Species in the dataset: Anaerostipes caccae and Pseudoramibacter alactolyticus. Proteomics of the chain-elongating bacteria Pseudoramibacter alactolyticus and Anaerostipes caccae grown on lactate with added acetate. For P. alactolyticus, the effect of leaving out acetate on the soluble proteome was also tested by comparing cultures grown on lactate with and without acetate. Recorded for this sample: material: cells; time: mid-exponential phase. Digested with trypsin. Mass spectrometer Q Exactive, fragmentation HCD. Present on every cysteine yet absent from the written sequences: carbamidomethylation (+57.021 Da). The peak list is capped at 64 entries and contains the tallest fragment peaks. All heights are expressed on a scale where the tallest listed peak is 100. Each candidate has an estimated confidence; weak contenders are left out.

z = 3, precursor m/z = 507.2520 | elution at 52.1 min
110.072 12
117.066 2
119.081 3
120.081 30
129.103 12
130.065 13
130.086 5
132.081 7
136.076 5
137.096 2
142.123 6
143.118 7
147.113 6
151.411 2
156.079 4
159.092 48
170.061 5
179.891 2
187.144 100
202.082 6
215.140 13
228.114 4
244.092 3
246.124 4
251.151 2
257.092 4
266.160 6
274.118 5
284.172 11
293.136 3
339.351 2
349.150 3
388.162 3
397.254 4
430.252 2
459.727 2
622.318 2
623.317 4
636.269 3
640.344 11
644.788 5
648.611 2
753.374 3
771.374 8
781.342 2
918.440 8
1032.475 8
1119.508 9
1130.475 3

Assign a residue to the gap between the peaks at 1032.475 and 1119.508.
A gap of 87.033 fits serine (S), residue mass 87.032.

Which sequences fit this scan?
  TIWSNFMNELHK (prob. 99%)

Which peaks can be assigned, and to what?
110.072 [immonium H], 120.081 [immonium F], 129.103 [y1-18], 130.086 [y1-17], 147.113 [y1], 159.092 [immonium W], 187.144 [a2], 202.082 [internal SN], 215.140 [b2], 244.092 [internal NE], 246.124 [internal WS-28], 251.151 [internal LH], 266.160 [y2-18], 274.118 [internal WS], 284.172 [y2], 349.150 [internal SNF], 388.162 [internal WSN], 397.254 [y3], 459.727 [y7^2+], 623.317 [y5-17], 640.344 [y5], 644.788 [y10-17^2+], 753.374 [y6-18], 771.374 [y6], 918.440 [y7], 1032.475 [y8], 1119.508 [y9]

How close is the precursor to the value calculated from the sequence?
Compared with the calculated m/z (507.2503), the error amounts to +3.4 ppm.